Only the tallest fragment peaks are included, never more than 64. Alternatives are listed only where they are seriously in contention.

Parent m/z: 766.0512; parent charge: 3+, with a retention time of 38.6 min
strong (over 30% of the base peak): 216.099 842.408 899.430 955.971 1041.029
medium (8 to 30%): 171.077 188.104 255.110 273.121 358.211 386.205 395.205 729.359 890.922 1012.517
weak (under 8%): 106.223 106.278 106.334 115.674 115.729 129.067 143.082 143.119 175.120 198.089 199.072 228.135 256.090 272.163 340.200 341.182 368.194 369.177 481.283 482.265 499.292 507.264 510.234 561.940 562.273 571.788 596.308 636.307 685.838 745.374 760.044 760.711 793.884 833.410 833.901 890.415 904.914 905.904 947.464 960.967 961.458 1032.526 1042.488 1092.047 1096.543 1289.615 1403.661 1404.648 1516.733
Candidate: NTGIINPESVEEYIARDGYR
Confidence: 99%
Explained intensity: 85%; Bonds covered: 14 of 19; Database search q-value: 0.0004; Precursor neutral mass: 2295.132 Da; Order not fixed by the main ion series: N1-T2, Y13-R16, G18-Y19
Identified fragments:
mz,ion
175.120,y1
188.104,a2
198.089,b2-H2O
199.072,b2-NH3
216.099,b2
228.135,internal-IN
255.110,b3-H2O
272.163,internal-TGI
273.121,b3
358.211,a4
368.194,b4-H2O
369.177,b4-NH3
386.205,b4
395.205,y3
481.283,b5-H2O
482.265,b5-NH3
499.292,b5
507.264,y8²⁺
510.234,y4
571.788,y9²⁺
596.308,b6-NH3
636.307,y10²⁺
685.838,y11²⁺
729.359,y12²⁺
760.044,p-H2O³⁺
793.884,y13²⁺
833.410,y14-H2O²⁺
833.901,y14-NH3²⁺
842.408,y14²⁺
890.922,y15-NH3²⁺
899.430,y15²⁺
947.464,y16-NH3²⁺
955.971,y16²⁺
1012.517,y17²⁺
1041.029,y18²⁺

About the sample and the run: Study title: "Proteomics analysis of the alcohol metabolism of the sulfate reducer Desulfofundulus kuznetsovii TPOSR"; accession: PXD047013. The sample under study is from Desulfofundulus sp. TPOSR. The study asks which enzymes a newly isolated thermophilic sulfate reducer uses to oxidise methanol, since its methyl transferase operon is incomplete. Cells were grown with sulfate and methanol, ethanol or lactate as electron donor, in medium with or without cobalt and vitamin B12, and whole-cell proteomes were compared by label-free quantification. Conditions of this sample: strain: TPOSR (DSM 110707); genome: GCF_011393055.1; material: cells; treatment: methanol (20 mM) as electron donor; time: mid-exponential phase. The peptides result from digestion with trypsin. Fragmentation by HCD; spectra measured on Orbitrap Exploris 480.